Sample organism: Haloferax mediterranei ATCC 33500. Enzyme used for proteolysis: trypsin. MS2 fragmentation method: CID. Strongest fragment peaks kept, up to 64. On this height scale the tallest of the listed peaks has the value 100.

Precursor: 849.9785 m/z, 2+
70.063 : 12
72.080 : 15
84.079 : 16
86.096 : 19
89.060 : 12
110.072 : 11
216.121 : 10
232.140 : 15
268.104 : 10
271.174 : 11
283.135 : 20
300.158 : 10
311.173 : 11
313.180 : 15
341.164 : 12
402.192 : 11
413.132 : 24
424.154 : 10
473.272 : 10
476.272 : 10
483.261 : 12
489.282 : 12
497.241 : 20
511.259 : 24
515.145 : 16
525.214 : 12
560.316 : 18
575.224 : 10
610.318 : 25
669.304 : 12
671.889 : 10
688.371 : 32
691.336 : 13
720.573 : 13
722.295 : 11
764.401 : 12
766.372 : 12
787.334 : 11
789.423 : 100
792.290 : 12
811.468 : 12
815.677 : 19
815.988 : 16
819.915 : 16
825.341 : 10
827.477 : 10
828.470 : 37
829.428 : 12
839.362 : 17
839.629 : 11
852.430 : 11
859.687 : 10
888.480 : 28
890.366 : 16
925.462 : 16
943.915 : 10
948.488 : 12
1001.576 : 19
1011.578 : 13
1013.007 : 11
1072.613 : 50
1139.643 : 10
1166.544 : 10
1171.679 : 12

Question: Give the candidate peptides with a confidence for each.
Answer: GIEGK[+43.0058]VALVTGAASGIGR
Confidence in the match: highly likely, 85%

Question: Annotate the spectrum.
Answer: 789.423 = y9; 1072.613 = y12; 688.371 = y8; 888.480 = y10; 610.318 = b6-17; 511.259 = b5-17; 1001.576 = y11; 86.096 = imm. L/I; 560.316 = y6; 232.140 = y2; 72.080 = imm. V; 1011.578 = b10; 811.468 = b8; 1171.679 = y13; 489.282 = y5; 671.889 = y14^2+; 1139.643 = b12; 300.158 = b3